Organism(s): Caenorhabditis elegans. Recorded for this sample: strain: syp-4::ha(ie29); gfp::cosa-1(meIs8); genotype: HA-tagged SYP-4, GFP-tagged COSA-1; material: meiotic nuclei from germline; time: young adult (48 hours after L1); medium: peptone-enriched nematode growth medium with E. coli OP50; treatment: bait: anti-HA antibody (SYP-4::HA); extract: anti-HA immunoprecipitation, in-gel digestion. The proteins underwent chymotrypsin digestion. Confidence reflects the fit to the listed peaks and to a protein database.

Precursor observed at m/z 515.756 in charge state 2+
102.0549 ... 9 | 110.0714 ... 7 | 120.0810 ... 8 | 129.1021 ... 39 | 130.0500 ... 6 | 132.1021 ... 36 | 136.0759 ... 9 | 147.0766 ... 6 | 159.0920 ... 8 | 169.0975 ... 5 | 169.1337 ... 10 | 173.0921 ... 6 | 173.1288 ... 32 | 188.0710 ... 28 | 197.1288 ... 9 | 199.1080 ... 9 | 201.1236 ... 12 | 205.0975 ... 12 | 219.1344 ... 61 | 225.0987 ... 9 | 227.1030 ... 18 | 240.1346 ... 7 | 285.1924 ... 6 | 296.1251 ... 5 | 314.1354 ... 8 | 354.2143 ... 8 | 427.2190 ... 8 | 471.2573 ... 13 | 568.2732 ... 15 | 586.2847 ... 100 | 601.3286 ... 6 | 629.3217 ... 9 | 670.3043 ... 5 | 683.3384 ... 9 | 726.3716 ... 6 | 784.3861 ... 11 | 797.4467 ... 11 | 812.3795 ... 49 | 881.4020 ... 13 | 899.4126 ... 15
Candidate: KGVDADPESI, confident
Modifications: none
Molecular formula: C43H71N11O18
Calculated monoisotopic mass: 1029.4979 Da
Explained intensity: 63%
Backbone bonds with an ion: 6 of 9
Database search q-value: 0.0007
From protein: COX5B-domain-containing protein (cox-5b, P90849)
Neutral mass: 1029.497 Da
Residues whose order the peaks leave open: K1-V3, D4-A5
Peaks accounted for:
586.2847	b6
219.1344	y2
812.3795	b8
132.1021	y1
227.1030	int(PE)
568.2732	b6-H2O
899.4126	b9
471.2573	b5
881.4020	b9-H2O
201.1236	y2-H2O
784.3861	a8
199.1080	int(PE-CO)
102.0549	imm(E)
683.3384	b7
314.1354	int(PES)
427.2190	y4-H2O
285.1924	b3
296.1251	int(PES-H2O)
169.0975	b2-NH3